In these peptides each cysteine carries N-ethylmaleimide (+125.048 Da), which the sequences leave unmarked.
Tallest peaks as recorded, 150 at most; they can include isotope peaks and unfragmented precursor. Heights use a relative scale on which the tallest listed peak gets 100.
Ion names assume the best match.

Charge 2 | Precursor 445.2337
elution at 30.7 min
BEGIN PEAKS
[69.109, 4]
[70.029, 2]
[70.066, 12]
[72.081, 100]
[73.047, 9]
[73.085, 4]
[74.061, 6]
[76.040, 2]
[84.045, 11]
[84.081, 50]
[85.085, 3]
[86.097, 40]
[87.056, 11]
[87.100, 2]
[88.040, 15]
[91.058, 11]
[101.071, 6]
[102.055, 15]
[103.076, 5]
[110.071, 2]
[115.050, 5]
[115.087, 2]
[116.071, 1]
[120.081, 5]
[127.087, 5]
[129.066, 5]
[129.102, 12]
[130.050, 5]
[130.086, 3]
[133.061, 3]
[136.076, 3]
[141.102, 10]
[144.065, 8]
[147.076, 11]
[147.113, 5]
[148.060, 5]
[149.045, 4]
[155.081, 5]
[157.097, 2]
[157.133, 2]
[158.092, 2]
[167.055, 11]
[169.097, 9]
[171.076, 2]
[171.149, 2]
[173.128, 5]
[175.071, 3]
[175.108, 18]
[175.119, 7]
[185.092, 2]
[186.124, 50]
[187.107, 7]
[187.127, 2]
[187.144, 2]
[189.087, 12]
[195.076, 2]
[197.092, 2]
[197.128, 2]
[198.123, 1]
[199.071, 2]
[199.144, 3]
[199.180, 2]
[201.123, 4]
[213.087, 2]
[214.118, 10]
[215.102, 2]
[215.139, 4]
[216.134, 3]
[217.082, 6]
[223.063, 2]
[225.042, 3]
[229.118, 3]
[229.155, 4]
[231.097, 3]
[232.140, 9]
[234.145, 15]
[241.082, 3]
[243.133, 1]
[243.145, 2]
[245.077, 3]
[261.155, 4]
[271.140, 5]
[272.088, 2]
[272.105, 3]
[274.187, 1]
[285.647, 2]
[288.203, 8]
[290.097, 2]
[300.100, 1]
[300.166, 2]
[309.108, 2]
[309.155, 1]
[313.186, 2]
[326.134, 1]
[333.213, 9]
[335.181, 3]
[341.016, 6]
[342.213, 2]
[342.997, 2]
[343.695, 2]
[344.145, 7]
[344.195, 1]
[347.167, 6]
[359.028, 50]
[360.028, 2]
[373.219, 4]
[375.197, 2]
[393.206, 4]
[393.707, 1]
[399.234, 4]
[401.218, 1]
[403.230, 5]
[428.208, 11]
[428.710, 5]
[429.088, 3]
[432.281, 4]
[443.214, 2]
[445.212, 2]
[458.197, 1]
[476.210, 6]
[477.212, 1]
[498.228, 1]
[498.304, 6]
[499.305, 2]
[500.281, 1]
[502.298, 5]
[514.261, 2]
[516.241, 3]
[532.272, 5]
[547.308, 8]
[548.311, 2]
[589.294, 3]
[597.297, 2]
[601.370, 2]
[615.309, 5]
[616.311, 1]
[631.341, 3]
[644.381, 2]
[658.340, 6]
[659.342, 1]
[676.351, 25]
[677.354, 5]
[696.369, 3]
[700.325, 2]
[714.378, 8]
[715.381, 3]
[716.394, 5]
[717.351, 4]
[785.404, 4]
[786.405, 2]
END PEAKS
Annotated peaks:
m/z 147.113: y1
m/z 234.145: y2
m/z 333.213: y3
m/z 432.281: y4
m/z 547.308: y5
m/z 676.351: y6
m/z 214.118: b2
m/z 129.102: y1-H2O
m/z 130.086: y1-NH3
m/z 216.134: y2-H2O
m/z 658.340: y6-H2O
m/z 197.092: b2-NH3
m/z 326.134: b3-NH3
m/z 87.056: a1
m/z 186.124: a2
m/z 344.145: VED internal
m/z 443.214: VEDV internal
m/z 72.081: V immonium
m/z 84.045: E-H2O immonium
m/z 84.081: K-NH3 immonium
m/z 88.040: D immonium
m/z 102.055: E immonium
m/z 73.085: V immonium iso1
m/z 85.085: K-NH3 immonium iso1
m/z 187.127: a2 iso1
m/z 548.311: y5 iso1
m/z 659.342: y6-H2O iso1
m/z 677.354: y6 iso1
Peptide: NVEDVVSK (strong, 95%)
Mods: none; Chemical formula: C37H64N10O15; Bond coverage: 6 of 7; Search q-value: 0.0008; Protein: Nuclear anchorage protein 1 (anc-1, Q9N4M4); Order not shown by the fragments: N1-V2

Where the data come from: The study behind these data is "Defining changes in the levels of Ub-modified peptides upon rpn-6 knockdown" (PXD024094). The sample was obtained from Caenorhabditis elegans. Study of how proteasome loss changes ubiquitinated peptides in young adult Caenorhabditis elegans. Day-5 adult worms were fed control vector RNAi or rpn-6 RNAi, and diGly-modified peptides were enriched and quantified label-free. Conditions of this sample: material: whole worms; genotype: wild type; time: day 5 of adulthood; extract: diGly (K-ε-GG) peptide enrichment; treatment: rpn-6 RNAi. enzyme=trypsin. Instrument: Q Exactive HF; fragmentation: HCD.